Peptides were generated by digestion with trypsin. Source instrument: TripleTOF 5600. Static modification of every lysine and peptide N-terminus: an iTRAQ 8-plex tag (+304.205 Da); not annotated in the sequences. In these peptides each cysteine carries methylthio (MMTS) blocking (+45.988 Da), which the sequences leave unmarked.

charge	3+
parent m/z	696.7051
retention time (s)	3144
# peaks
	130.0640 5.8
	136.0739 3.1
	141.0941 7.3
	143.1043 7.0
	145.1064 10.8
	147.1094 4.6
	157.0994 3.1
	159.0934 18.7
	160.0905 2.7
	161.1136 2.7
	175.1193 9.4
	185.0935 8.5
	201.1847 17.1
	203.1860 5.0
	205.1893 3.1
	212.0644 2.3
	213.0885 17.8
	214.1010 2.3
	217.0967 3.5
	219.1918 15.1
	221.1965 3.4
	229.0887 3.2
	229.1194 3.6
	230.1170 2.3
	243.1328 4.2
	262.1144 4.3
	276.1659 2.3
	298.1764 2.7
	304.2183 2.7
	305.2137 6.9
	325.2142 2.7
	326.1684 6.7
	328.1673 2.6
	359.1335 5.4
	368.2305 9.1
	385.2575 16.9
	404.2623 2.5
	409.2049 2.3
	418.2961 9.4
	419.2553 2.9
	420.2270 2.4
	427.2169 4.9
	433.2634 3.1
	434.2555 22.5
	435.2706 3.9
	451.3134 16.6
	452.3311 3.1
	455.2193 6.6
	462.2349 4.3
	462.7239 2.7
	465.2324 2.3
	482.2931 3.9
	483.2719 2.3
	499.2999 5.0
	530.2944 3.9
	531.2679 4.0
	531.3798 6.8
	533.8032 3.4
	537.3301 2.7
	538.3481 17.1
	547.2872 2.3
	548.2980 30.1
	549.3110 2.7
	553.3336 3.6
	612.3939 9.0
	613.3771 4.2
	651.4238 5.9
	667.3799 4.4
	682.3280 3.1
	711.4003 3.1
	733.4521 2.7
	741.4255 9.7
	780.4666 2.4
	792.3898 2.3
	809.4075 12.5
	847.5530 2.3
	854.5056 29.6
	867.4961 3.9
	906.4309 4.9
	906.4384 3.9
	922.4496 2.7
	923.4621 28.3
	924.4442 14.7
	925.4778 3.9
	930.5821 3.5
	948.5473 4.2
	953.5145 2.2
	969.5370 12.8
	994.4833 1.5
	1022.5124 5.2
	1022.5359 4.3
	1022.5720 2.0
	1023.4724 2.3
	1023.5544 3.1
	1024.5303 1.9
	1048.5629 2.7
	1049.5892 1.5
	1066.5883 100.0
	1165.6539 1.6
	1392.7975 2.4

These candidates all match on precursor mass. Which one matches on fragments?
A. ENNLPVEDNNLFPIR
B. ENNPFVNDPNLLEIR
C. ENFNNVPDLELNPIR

Answer: C
Matched ions (b and y): 4 for A, 5 for B and 15 for C.

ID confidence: 99%
Identified fragments: 175.12 is y1, 185.09 is PD-CO internal, 213.09 is PD internal, 229.12 is DL internal, 243.13 is LE internal, 298.18 is y5-NH3++, 305.21 is tag ion, 326.17 is PDL internal, 368.23 is y3-NH3, 385.26 is y3, 434.26 is b1, 499.30 is y4, 530.29 is b2-H2O, 531.27 is b2-NH3, 533.80 is y9++, 548.30 is b2, 612.39 is y5, 667.38 is a3, 741.43 is y6, 792.39 is b4-NH3, 809.41 is b4, 854.51 is y7, 906.43 is b5-NH3, 923.46 is b5, 969.54 is y8, 1022.51 is b6, 1048.56 is y9-H2O, 1066.59 is y9, 1165.65 is y10